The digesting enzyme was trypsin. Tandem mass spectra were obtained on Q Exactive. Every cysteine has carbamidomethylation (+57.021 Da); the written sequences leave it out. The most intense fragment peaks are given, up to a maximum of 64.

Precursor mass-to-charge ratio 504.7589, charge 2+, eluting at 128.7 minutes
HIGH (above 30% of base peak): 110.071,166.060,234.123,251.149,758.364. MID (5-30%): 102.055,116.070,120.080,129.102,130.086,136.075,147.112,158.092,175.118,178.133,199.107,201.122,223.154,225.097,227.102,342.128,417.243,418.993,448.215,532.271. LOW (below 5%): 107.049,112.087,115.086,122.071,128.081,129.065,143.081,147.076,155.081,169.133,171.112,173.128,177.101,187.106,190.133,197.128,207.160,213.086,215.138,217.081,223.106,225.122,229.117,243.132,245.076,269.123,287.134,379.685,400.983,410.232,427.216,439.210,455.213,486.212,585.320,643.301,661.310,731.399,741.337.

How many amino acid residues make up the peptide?
Residues: 8.

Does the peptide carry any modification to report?
No, nothing to report.

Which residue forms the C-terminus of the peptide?
R, arginine.

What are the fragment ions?
175.118 y1 +R, 417.243 y3 +IE, 532.271 y4 +D, 661.310 y5 +E, 758.364 y6 +P, 379.685 y6^2+, 448.215 y7^2+ +H, 251.149 b2 +LH, 158.092 y1-NH3, 287.134 y2-NH3, 643.301 y5-H2O, 741.337 y6-NH3, 439.210 y7-H2O^2+, 223.154 a2, 199.107 PE-CO internal, 201.122 DI-CO internal, 215.138 IE-CO internal, 217.081 ED-CO internal, 225.122 IE-H2O internal, 227.102 PE internal, 229.117 DI internal, 243.132 IE internal, 245.076 ED internal, 342.128 PED internal, 455.213 PEDI internal, 102.055 Imm-E, 110.071 Imm-H, 112.087 Imm-R-NH3

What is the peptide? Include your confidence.
1. LHPEDIER | 0.99

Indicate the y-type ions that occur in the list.
y1, y3, y4, y5, y6 and y7.

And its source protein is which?
Collagenase NC10 and Endostatin family protein (Bm8092, A0A4E9FM88), residues 582 to 589.